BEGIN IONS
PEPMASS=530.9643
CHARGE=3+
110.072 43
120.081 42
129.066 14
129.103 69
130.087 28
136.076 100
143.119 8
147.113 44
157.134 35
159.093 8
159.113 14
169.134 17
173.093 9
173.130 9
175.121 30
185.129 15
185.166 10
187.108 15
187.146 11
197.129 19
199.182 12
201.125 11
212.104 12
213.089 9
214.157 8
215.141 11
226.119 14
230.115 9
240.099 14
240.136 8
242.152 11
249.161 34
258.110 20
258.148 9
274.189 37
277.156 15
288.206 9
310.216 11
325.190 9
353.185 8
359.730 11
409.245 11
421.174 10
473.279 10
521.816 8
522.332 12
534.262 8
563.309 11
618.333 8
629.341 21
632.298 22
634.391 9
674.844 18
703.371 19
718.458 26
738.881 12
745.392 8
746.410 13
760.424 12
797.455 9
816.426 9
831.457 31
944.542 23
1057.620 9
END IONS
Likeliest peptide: LYEQILAENEKLK
Reliability: 99%
Alternatives: n/a
Modifications: none
Monoisotopic mass: 1589.8665 Da
Mass error: +2.9 ppm
Matched intensity: 36%
Bonds covered: 6 of 12
Protein match: Protein phosphatase 1 regulatory subunit 12A (PPP1R12A, O14974)
Position in protein: 935-947
Species: Homo sapiens
Order not fixed by the main ion series: L1-Y2, E3-Q4, E8-L12
Peaks accounted for: 129.10 y1-H2O, 130.09 y1-NH3, 136.08 imm(Y), 147.11 y1, 249.16 a2, 277.16 b2, 421.17 int(YEQ), 534.26 b4, 629.34 b5-H2O, 760.42 b6, 831.46 b7, 944.54 y8, 1057.62 y9

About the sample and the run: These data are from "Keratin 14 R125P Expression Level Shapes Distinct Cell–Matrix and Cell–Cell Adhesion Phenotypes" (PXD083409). The sample under study is from Homo sapiens. Sample conditions: material: integrin adhesion complexes from keratinocytes; time: 72 h culture; extract: DTBP-crosslinked integrin adhesion complex isolation, in-gel trypsin digestion. Proteins were proteolysed with trypsin. MS instrument: Q Exactive HF.